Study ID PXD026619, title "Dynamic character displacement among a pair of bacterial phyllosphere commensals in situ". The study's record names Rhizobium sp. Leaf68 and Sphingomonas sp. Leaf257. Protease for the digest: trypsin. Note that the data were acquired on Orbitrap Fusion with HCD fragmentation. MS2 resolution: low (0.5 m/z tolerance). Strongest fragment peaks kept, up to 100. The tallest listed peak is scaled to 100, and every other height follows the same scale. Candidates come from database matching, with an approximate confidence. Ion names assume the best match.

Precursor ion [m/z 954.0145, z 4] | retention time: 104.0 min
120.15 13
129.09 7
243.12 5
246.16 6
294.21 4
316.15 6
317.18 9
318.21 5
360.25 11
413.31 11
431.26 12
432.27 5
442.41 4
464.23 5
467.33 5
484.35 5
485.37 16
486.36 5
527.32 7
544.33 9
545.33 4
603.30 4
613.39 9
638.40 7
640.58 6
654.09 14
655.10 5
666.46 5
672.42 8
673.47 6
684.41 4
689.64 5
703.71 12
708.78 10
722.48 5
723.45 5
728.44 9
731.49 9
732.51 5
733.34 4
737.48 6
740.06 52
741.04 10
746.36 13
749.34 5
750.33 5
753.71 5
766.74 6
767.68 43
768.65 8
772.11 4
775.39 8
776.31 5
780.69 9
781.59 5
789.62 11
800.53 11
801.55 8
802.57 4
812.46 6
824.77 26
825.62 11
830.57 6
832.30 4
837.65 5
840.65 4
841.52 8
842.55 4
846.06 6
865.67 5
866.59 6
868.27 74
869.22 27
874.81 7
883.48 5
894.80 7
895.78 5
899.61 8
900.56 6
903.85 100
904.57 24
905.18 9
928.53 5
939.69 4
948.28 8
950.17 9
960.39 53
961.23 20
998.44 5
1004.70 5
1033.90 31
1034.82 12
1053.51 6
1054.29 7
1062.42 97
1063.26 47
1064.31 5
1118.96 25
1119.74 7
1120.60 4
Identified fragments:
246.16	y2 +VK
317.18	y3 +A
485.37	y5 +PA
684.41	y7 +AK
812.46	y9 +GA
883.48	y10 +A
654.09	y14 2+
703.71	y15 2+ +V
767.68	y17 2+ +GA
824.77	y18 2+ +N
868.27	y19 2+ +S
903.85	y20 2+ +A
960.39	y21 2+ +L
1033.90	y22 2+ +F
1062.42	y23 2+ +G
708.78	y23 3+
1118.96	y24 2+ +L
746.36	y24 3+
413.31	b4
484.35	b5 +A
728.44	b7 +ED
841.52	b8 +L
928.53	b9 +S
740.06	b14 2+
789.62	b15 2+ +V
1004.70	b19 2+
666.46	y7-H2O
737.48	y8-H2O
613.39	y6 or b6
120.15	Imm-F
486.36	y5 isotope
842.55	b8 isotope
Possible sequences: {"NKGIAEDLSSFSNDVLGFLASNGAVRPAVAGAAKPAAVK": "99%"}
Modifications: none | Elemental formula: C168H274N48O53 | Calculated mass: 3812.0221 Da | Mass error: +1.8 ppm | Intensity explained: 57% | Cleavages seen: 22 of 38 | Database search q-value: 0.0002 | Measured neutral mass: 3812.029 Da | Order taken from the database: N1-I4, E6-D7, S10-D14, G23-A24, R26-V29, G31-A32, A33-K34, P35-A36, V38-K39